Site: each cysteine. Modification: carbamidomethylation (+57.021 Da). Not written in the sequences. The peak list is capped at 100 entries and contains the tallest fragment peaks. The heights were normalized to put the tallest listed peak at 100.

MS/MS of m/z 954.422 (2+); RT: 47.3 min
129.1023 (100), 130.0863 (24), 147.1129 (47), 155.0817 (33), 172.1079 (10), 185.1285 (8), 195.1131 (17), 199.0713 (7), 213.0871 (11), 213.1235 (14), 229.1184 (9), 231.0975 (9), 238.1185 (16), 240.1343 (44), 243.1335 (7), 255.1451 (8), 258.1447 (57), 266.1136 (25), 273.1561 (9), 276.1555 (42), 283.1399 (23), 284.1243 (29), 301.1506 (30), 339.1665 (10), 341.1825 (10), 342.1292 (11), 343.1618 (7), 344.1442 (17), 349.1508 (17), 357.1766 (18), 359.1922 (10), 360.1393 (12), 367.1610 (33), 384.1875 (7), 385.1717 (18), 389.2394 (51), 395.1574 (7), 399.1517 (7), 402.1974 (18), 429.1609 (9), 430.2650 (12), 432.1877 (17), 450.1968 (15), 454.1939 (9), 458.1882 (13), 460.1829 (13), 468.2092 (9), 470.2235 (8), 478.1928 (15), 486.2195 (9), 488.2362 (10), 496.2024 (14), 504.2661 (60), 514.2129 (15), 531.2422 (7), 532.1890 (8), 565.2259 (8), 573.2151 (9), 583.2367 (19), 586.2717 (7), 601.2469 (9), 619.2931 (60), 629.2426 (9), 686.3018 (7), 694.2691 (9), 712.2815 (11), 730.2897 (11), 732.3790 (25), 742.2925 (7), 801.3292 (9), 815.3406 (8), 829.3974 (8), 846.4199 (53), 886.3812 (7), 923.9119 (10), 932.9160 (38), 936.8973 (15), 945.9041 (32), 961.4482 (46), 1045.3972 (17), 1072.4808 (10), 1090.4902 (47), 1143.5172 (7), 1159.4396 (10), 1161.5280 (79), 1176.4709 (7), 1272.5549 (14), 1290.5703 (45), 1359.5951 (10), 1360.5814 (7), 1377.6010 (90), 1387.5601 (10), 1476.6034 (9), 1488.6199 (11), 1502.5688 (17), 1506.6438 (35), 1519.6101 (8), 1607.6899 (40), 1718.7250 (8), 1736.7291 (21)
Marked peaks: y1 +K = 147.1129, y2 +E = 276.1555, y3 +L = 389.2394, y4 +D = 504.2661, y5 +D = 619.2931, y6 +L = 732.3790, y7 +N = 846.4199, y8 +D = 961.4482, y9 +E = 1090.4902, y10 +A = 1161.5280, y11 +E = 1290.5703, y12 +S = 1377.6010, y13 +E = 1506.6438, y14 +T = 1607.6899, y15 +E = 1736.7291, b1 +(+43.01)-K = 172.1079, b2 +E = 301.1506, b3 +T = 402.1974, b4 +E = 531.2422, b10 = 1176.4709, b13 +LDD = 1519.6101, y1-H2O = 129.1023, y1-NH3 = 130.0863, y2-H2O = 258.1447, y7-NH3 = 829.3974, y9-H2O = 1072.4808, y10-H2O = 1143.5172, y11-H2O = 1272.5549, y12-H2O = 1359.5951, y12-NH3 = 1360.5814, y15-H2O = 1718.7250, b2-H2O = 283.1399, b2-NH3 = 284.1243, b3-H2O = 384.1875, b3-NH3 = 385.1717, b4-NH3 = 514.2129, b5-NH3 = 601.2469, b6-NH3 = 730.2897, b7-NH3 = 801.3292, b9-NH3 = 1045.3972, b10-NH3 = 1159.4396, b12-NH3 = 1387.5601, b13-NH3 = 1502.5688, a2 = 273.1561, parent-NH3++ = 945.9041, internal ET-H2O = 213.0871, internal LD = 229.1184, internal ET = 231.0975, internal LE = 243.1335, internal ETE-H2O = 342.1292, internal DNL = 343.1618, internal LDD = 344.1442, internal ETE = 360.1393, internal DNLD = 458.1882
Assignment: (+43.01)-KETESEAEDNLDDLEK
Posterior probability: 0.99
Mods: carbamylation on the N-terminus; Chemical formula: C76H122N20O37; Intensity explained: 69%; Bonds covered: 15 of 15; Source protein: Serine/arginine repetitive matrix protein 1 (SRRM1, Q8IYB3); Protein positions: 870-885; Taxon: Homo sapiens

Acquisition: In terms of species, the sample is from Homo sapiens. Conditions of this sample: clinical group: histologically normal; time: adult; material: CD4+ T cells; extract: basic reversed-phase peptide fractionation; method: basic reversed-phase fractionation, LTQ Orbitrap Elite; fraction: 13. Cleaved with trypsin. Fragmentation | HCD.